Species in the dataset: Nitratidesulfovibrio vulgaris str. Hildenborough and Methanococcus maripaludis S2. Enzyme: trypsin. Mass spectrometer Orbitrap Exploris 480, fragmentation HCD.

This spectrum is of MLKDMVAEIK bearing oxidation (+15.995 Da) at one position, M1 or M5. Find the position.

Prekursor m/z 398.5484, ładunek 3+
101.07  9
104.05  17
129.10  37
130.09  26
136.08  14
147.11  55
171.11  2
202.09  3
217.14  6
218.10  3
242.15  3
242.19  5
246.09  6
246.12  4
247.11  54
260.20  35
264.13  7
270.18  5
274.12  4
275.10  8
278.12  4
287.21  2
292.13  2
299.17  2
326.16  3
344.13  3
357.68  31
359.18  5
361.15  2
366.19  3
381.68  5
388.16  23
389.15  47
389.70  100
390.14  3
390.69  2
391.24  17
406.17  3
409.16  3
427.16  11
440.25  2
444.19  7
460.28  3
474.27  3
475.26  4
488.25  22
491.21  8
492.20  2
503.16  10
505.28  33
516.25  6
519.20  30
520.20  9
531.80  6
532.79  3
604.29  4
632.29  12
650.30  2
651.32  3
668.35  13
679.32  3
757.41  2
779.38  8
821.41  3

The residue carrying it is M5: MLKDM(+15.99)VAEIK. y8++ at 475.26, b4+ at 488.25 and y9++ at 531.80 can be matched with the modification on M5, but not with it on M1.

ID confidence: 0.99
Ion assignments: 147.11 [y1+] | 129.10 [y1-H2O+] | 260.20 [y2+] | 130.09 [y1-NH3+] | 488.25 [b4+] | 104.05 [immonium M] | 217.14 [a2+] | 531.80 [y9++] | 242.19 [y2-H2O+] | 475.26 [y8++] | 821.41 [y7+] | 460.28 [y4+] | 757.41 [y7-CH4SO+]